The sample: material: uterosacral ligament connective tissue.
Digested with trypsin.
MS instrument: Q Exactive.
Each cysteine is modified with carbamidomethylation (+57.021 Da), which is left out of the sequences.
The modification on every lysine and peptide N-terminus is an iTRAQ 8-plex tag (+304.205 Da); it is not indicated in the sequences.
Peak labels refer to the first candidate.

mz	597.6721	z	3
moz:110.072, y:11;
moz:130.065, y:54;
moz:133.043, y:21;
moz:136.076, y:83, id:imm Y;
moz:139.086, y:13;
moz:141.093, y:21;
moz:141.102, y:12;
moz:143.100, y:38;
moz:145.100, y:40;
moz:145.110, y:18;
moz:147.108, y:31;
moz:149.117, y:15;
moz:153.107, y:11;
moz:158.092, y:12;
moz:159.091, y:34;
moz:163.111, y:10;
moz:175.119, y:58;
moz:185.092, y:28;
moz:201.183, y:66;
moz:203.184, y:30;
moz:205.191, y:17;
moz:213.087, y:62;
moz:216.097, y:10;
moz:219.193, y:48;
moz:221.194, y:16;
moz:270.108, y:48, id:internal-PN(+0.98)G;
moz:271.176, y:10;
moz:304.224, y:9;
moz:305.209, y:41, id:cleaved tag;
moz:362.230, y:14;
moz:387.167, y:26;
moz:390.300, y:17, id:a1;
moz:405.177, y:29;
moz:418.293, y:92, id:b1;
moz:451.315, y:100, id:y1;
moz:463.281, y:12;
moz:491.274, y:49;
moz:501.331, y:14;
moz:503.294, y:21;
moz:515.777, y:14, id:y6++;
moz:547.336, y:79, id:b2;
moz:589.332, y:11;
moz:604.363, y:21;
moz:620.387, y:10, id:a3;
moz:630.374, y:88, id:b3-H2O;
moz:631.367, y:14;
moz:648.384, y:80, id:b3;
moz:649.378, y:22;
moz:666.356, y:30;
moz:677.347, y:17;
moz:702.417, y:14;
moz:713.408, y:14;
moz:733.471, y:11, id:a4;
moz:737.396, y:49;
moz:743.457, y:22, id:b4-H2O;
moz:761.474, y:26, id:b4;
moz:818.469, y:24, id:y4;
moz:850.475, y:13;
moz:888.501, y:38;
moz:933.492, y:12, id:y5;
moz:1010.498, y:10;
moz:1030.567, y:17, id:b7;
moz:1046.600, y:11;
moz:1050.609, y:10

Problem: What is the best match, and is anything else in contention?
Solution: IETIPN(+0.98)GYFK (confidence 99%)

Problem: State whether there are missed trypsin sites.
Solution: No, none.

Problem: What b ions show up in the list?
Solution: b1, b2, b3, b4 and b7.